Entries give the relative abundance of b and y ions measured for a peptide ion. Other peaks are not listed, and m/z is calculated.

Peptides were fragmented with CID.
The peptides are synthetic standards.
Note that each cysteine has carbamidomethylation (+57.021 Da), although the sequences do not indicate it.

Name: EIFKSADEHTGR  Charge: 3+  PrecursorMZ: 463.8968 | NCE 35
```text
[175.1190,125] y1
[232.1404,125] y2
[235.6271,125] y4++
[243.1339,42] b2
[300.1484,1000] y5++
[333.1881,375] y3
[357.6619,83] y6++
[393.1805,125] y7++
[436.6965,375] y8++
[470.2470,83] y4
[500.7440,125] y9++
[529.2511,125] b9++
[574.2782,667] y10++
[599.2896,83] y5
[608.2856,42] b11++
[791.3934,333] b7
```

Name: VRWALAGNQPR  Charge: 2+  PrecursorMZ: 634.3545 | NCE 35
```text
[256.1768,230] b2
[272.1717,180] y2
[349.2108,20] b6++
[377.7216,20] b7++
[378.2116,10] y7++
[400.2303,50] y3
[434.7430,20] b8++
[442.2561,70] b3
[498.7723,70] b9++
[506.7698,70] y9++
[513.2932,90] b4
[514.2732,50] y4
[547.2987,30] b10++
[571.2947,290] y5
[584.8203,70] y10++
[626.3773,870] b5
[642.3318,390] y6
[697.4144,170] b6
[754.4359,100] b7
[755.4158,440] y7
[826.4530,350] y8
[868.4788,150] b8
[996.5374,460] b9
[1012.5323,1000] y9
[1093.5901,60] b10
```

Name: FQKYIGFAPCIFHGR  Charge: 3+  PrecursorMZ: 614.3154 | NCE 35
```text
[175.1190,20] y1
[185.1033,10] y3++
[232.1404,40] y2
[258.6375,60] y4++
[276.1343,180] b2
[284.1499,10] b4++
[315.1795,20] y5++
[369.1993,90] y3
[395.1949,60] y6++
[404.2292,40] b3
[443.7213,1000] y7++
[478.2554,40] b8++
[479.2398,220] y8++
[516.2678,280] y4
[526.7818,20] b9++
[552.7740,140] y9++
[567.2925,100] b4
[581.2847,300] y10++
[606.7972,20] b10++
[629.3518,200] y5
[637.8268,210] y11++
[663.3392,40] b11++
[680.3766,220] b5
[719.3585,450] y12++
[736.8734,20] b12++
[737.3981,40] b6
[783.4059,890] y13++
[789.3824,120] y6
[805.4028,110] b13++
[833.9136,20] b14++
[847.4352,30] y14++
[884.4665,100] b7
[886.4352,580] y7
[955.5036,380] b8
[957.4724,80] y8
[1052.5564,10] b9
[1161.5623,10] y10
[1325.6711,10] b11
```

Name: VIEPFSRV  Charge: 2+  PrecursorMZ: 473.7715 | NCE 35
```text
[213.1598,460] b2
[254.6475,40] y4++
[274.1874,20] y2
[303.1739,50] y5++
[342.2024,390] b3
[361.2194,110] y3
[367.6952,180] y6++
[415.2320,130] b7++
[424.2372,40] y7++
[439.2551,10] b4
[508.2878,40] y4
[605.3406,1000] y5
[734.3832,690] y6
[829.4567,10] b7
[847.4672,10] y7
```

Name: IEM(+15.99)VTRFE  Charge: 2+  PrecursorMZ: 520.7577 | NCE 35
```text
[243.1339,343] b2
[276.6425,29] y4++
[295.1288,343] y2
[373.6969,200] b6++
[390.1693,229] b3
[399.6944,314] y6++
[447.2311,143] b7++
[451.2299,257] y3
[464.2157,229] y7++
[489.2378,343] b4
[552.2776,514] y4
[590.2854,86] b5
[651.3461,1000] y5
[746.3865,857] b6
[798.3815,971] y6
[893.4550,229] b7
[927.4241,57] y7
```

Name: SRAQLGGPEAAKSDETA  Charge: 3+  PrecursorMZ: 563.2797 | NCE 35
```text
[191.1026,50] y2
[335.6852,10] b7++
[384.2116,20] b8++
[435.1722,50] y4
[443.2361,40] b4
[448.7329,60] b9++
[461.2116,10] y9++
[484.2514,130] b10++
[509.7380,170] y10++
[519.7700,170] b11++
[522.2042,120] y5
[538.2487,100] y11++
[556.3202,50] b5
[583.8174,40] b12++
[613.3416,50] b6
[623.3015,10] y13++
[627.3335,30] b13++
[650.2991,110] y6
[670.3631,130] b7
[684.8469,130] b14++
[687.3308,20] y14++
[721.3363,200] y7
[749.3682,1000] b15++
[792.3734,200] y8
[799.8921,920] b16++
[800.8999,360] y16++
[896.4584,10] b9
[921.4160,20] y9
[1038.5327,20] b11
```

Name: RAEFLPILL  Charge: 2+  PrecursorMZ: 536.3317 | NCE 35
```text
[245.1860,100] y2
[357.1881,30] b3
[414.2423,130] b7++
[455.3228,180] y4
[470.7844,1000] b8++
[617.3406,210] b5
[827.4774,340] b7
[940.5615,80] b8
```

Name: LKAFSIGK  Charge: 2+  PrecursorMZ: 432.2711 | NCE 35
```text
[147.1128,10] y1
[204.1343,30] y2
[242.1863,170] b2
[313.2234,40] b3
[317.2183,20] y3
[375.7291,260] y7++
[404.2504,240] y4
[460.2918,10] b4
[551.3188,130] y5
[622.3559,1000] y6
[660.4079,20] b6
[717.4294,20] b7
[750.4509,40] y7
```

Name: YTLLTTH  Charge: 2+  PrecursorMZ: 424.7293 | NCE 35
```text
[156.0768,20] y1
[236.1317,20] y4++
[257.1244,30] y2
[265.1183,500] b2
[292.6738,40] y5++
[358.1721,210] y3
[378.2024,60] b3
[471.2562,290] y4
[491.2864,70] b4
[584.3402,1000] y5
[592.3341,10] b5
[685.3879,90] y6
```